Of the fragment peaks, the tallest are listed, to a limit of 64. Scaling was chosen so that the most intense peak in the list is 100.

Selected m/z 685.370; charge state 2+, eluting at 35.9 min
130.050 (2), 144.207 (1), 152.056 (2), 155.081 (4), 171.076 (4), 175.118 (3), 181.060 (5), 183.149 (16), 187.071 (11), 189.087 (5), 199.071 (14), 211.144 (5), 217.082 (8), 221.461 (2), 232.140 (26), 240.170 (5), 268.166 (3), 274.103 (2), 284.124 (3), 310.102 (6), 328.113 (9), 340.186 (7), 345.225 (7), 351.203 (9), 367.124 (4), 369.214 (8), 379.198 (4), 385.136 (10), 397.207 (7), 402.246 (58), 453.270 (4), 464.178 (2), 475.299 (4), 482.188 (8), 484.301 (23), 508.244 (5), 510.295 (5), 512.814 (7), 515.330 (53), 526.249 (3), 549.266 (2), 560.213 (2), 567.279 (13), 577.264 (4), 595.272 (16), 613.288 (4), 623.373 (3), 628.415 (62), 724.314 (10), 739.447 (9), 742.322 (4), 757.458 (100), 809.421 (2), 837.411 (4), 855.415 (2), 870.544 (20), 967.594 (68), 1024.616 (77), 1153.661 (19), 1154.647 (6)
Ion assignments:
175.118 → y1 +R
232.140 → y2 +G
345.225 → y3 +I
402.246 → y4 +G
515.330 → y5 +I
628.415 → y6 +I
757.458 → y7 +E
870.544 → y8 +I
967.594 → y9 +P
484.301 → y9²⁺
1024.616 → y10 +G
512.814 → y10²⁺
1153.661 → y11 +E
217.082 → b2 +Q[Deamidated]S
613.288 → b6
742.322 → b7 +E
855.415 → b8 +I
739.447 → y7-H2O
475.299 → y9-H2O²⁺
199.071 → b2-H2O
328.113 → b3-H2O
385.136 → b4-H2O
482.188 → b5-H2O
595.272 → b6-H2O
724.314 → b7-H2O
189.087 → a2
155.081 → internal GP
183.149 → internal PI-CO
187.071 → internal EG
211.144 → internal PI
268.166 → internal GPI
274.103 → internal SEG
284.124 → internal EGP
340.186 → internal PIE
397.207 → internal EGPI
453.270 → internal PIEI
623.373 → internal PIEIIG
Best hit: Q[Deamidated]SEGPIEIIGIGR
Reliability: very high, 99%
Modified residues: deamidation on Q1; Molecular formula: C59H100N16O21; Monoisotopic mass: 1368.7249 Da; Bonds covered: 11 of 12; Protein: ATP synthase gamma chain (atpG, A0A0D8FW94); Protein positions: 106-118; Neutral mass: 1368.725 Da; Order not fixed by the main ion series: Q1-S2

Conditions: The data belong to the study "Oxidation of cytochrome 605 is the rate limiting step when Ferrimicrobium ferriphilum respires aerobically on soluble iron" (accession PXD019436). The sample is from Ferrimicrobium acidiphilum DSM 19497. Experimental condition: strain: DSM 19497; material: cells. The enzyme used for digestion was trypsin. Acquired on Orbitrap Fusion with HCD.